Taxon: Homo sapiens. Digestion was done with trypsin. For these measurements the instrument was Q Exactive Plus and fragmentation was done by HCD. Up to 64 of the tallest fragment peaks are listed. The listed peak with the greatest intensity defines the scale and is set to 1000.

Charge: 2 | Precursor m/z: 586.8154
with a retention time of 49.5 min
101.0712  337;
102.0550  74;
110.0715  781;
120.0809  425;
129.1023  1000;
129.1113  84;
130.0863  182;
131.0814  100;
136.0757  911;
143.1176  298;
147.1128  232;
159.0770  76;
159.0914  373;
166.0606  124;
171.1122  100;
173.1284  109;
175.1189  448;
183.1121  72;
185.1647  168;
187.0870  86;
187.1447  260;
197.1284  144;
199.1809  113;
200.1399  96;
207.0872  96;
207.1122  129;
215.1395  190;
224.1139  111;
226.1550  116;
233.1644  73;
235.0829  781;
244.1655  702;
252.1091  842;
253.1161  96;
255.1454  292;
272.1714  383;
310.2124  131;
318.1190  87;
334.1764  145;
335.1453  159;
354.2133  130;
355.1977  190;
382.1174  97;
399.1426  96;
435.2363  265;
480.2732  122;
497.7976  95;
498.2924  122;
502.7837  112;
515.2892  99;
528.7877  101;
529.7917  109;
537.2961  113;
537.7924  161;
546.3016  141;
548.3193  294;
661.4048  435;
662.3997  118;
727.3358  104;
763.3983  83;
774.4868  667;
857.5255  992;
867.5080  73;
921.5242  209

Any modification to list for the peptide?
Yes: oxidation on M3.

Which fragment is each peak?
175.1189,y1+
272.1714,y2+
435.2363,y3+
548.3193,y4+
661.4048,y5+
774.4868,y6+
921.5242,y7+
529.7917,y8++
252.1091,b2+
399.1426,b3+
255.1454,y2-NH3+
857.5255,y7-CH4SO+
497.7976,y8-CH4SO++
235.0829,b2-NH3+
335.1453,b3-CH4SO+
382.1174,b3-NH3+
224.1139,a2+
110.0715,immonium H
136.0757,immonium Y

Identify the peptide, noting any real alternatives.
NHM[+15.9949]LLLYPR
Confidence: 0.99

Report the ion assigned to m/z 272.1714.
The identity of the m/z 272.1714 peak is y2+: the last 2 residues (PR), charge 1+.

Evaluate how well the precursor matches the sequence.
Taking 586.8159 as the calculated m/z, the error equals -0.8 ppm.